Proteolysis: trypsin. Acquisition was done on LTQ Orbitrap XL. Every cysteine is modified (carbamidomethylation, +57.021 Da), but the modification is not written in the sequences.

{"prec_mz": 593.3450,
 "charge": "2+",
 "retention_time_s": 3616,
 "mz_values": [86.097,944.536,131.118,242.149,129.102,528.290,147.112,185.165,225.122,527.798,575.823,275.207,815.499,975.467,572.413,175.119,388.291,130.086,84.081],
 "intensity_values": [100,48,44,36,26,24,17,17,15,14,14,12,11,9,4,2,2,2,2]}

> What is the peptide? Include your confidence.
LQENEALLKK, 99%

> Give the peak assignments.
| m/z | ion |
|---|---|
| 84.08 | immonium K-17 |
| 86.10 | immonium L/I |
| 129.10 | y1-18 |
| 130.09 | y1-17 |
| 147.11 | y1 |
| 225.12 | b2-17 |
| 242.15 | b2 |
| 275.21 | y2 |
| 388.29 | y3 |
| 527.80 | y9-18(2+) |
| 528.29 | y9-17(2+) |
| 572.41 | y5 |
| 815.50 | y7 |
| 944.54 | y8 |

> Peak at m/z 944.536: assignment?
Assignment for m/z 944.536: y8, i.e. the last 8 residues (ENEALLKK), charge 1+.

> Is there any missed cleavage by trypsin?
Yes, 1: after K9.

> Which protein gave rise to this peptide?
Valine--tRNA ligase (valS, Q88P76), residues 834 to 843.

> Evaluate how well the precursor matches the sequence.
A theoretical m/z of 593.3455 puts the error at -0.9 ppm.